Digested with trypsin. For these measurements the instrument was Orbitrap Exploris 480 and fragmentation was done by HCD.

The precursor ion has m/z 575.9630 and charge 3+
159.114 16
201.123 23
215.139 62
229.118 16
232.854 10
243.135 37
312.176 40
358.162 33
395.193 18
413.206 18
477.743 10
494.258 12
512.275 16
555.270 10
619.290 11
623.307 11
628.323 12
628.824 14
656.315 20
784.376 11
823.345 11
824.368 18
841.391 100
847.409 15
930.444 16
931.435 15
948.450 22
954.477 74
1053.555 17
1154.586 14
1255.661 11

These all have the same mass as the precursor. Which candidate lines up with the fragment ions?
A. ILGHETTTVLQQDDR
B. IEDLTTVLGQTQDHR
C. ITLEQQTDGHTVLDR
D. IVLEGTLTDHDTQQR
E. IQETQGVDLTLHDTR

Selected: B, IEDLTTVLGQTQDHR. The matched b and y ions number 0 for A, 13 for B, 1 for C, 1 for D and 0 for E.

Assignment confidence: high, 99%
Identified fragments: 201.123 (int TV), 215.139 (a2), 229.118 (int DL), 243.135 (b2), 312.176 (y2), 358.162 (b3), 477.743 (y8++), 555.270 (y4), 628.323 (y11++), 628.824 (y11++ 13C), 656.315 (y5), 784.376 (y6), 824.368 (y7-NH3), 841.391 (y7), 954.477 (y8), 1053.555 (y9), 1154.586 (y10), 1255.661 (y11)